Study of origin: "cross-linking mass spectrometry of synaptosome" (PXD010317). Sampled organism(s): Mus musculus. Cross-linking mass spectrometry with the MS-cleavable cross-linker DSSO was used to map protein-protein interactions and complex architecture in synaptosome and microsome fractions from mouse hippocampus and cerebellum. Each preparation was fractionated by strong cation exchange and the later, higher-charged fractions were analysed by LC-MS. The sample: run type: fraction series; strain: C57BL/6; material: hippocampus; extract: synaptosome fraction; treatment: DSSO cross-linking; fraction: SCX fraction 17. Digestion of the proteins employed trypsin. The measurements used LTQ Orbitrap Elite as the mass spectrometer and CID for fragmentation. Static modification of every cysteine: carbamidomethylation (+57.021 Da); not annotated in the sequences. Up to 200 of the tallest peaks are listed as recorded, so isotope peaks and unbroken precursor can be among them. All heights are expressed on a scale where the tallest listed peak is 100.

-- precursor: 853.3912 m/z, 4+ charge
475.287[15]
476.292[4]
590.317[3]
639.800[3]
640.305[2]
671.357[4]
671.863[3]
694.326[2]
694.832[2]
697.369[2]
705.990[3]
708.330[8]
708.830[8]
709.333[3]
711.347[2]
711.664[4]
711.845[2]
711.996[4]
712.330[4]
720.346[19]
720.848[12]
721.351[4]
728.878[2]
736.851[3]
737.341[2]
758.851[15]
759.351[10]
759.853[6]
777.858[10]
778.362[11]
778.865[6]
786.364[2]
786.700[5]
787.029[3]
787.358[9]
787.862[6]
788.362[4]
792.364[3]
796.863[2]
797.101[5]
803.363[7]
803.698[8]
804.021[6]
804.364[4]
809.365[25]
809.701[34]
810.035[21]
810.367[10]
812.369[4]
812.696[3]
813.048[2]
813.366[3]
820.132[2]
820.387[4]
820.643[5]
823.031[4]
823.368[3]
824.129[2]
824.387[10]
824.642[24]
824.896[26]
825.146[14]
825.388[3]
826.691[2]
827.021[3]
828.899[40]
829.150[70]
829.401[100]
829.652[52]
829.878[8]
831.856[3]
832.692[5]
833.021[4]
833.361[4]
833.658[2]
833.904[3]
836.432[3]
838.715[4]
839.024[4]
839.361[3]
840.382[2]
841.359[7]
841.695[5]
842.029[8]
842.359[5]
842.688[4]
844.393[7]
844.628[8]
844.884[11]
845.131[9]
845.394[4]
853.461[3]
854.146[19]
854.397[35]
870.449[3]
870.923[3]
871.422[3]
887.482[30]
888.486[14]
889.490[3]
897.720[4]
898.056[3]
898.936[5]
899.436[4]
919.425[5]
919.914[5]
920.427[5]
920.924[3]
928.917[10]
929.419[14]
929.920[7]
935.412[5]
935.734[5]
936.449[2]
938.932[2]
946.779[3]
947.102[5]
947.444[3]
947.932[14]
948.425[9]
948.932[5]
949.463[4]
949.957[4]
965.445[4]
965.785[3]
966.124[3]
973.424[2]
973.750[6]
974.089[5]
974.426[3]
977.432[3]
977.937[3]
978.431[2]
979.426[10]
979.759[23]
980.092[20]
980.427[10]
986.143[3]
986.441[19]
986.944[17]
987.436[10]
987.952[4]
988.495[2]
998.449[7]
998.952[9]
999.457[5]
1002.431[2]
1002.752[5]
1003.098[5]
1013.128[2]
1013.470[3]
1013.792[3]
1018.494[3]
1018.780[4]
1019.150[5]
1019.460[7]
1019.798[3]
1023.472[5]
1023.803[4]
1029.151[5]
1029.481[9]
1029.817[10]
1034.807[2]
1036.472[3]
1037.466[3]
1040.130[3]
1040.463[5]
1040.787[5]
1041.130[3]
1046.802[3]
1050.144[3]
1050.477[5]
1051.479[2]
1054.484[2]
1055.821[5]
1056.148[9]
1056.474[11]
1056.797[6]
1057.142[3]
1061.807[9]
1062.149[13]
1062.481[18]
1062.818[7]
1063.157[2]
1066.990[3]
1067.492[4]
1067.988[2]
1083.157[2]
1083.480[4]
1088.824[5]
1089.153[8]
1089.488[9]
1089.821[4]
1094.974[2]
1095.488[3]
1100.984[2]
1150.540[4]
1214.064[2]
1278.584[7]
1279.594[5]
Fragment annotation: 475.287 -> y4; 590.317 -> y5; 887.482 -> y8; 1054.484 -> y9; 720.346 -> y13(2+); 777.858 -> y14(2+); 919.425 -> y17(2+); 947.932 -> y18(2+); 998.449 -> y19(2+); 1066.990 -> y20(2+); 711.664 -> y20(3+); 936.449 -> y25(3+); 965.445 -> y26(3+); 1018.780 -> y27(3+); 1061.807 -> y28(3+); 1037.466 -> b8; 1150.540 -> b9; 1278.584 -> b10; 639.800 -> b10(2+); 708.330 -> b11(2+); 758.851 -> b12(2+); 787.358 -> b13(2+); 928.917 -> b16(2+); 986.441 -> b17(2+); 1100.984 -> b20(2+); 786.364 -> b21(3+); 979.426 -> b26(3+); 1088.824 -> b29(3+); 870.449 -> y8-NH3; 1036.472 -> y9-H2O; 671.357 -> y13-H3PO4(2+); 711.347 -> y13-H2O(2+); 728.878 -> y14-H3PO4(2+); 898.936 -> y18-H3PO4(2+); 938.932 -> y18-H2O(2+); 949.463 -> y19-H3PO4(2+); 919.914 -> b16-H2O(2+); 977.432 -> b17-H2O(2+); 828.899 -> precursor-H3PO4(4+); 476.292 -> y4 iso1; 640.305 -> b10(2+) iso1; 671.863 -> y13-H3PO4(2+) iso1; 708.830 -> b11(2+) iso1; 709.333 -> b11(2+) iso2; 711.845 -> y13-H2O(2+) iso1; 711.996 -> y20(3+) iso1; 712.330 -> y20(3+) iso2; 720.848 -> y13(2+) iso1; 721.351 -> y13(2+) iso2; 759.351 -> b12(2+) iso1; 759.853 -> b12(2+) iso2; 778.362 -> y14(2+) iso1; 778.865 -> y14(2+) iso2; 786.700 -> b21(3+) iso1; 787.029 -> b21(3+) iso2; 787.862 -> b13(2+) iso1; 788.362 -> b13(2+) iso2; 829.150 -> precursor-H3PO4(4+) iso1; 829.401 -> precursor-H3PO4(4+) iso2; 829.652 -> precursor-H3PO4(4+) iso3; 888.486 -> y8 iso1; 889.490 -> y8 iso2; 899.436 -> y18-H3PO4(2+) iso1; 929.419 -> b16(2+) iso1; 929.920 -> b16(2+) iso2; 948.425 -> y18(2+) iso1; 948.932 -> y18(2+) iso2; 949.957 -> y19-H3PO4(2+) iso1; 965.785 -> y26(3+) iso1; 966.124 -> y26(3+) iso2; 977.937 -> b17-H2O(2+) iso1; 978.431 -> b17-H2O(2+) iso2; 979.759 -> b26(3+) iso1; 980.092 -> b26(3+) iso2; 980.427 -> b26(3+) iso3; 986.944 -> b17(2+) iso1; 998.952 -> y19(2+) iso1; 999.457 -> y19(2+) iso2; 1062.149 -> y28(3+) iso1; 1062.481 -> y28(3+) iso2; 1062.818 -> y28(3+) iso3; 1067.492 -> y20(2+) iso1; 1067.988 -> y20(2+) iso2; 1089.153 -> b29(3+) iso1; 1089.488 -> b29(3+) iso2; 1089.821 -> b29(3+) iso3; 1279.594 -> b10 iso1
Assignment: VQECSYNRLQHTGPADDGATRS[Phospho]PSIDSIQK, 0.90
Elemental formula: C137H221N44O54PS
Theoretical neutral mass: 3409.5358 Da
Backbone bonds with an ion: 18 of 29
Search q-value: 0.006
Protein match: Plakophilin-4 (Pkp4, Q68FH0)
Protein positions: 488-517
Neutral mass: 3409.536 Da
Residues the ladder does not order: V1-Q2, Y6-R8, P14-D16, G18-T20, P23-I25, S27-Q29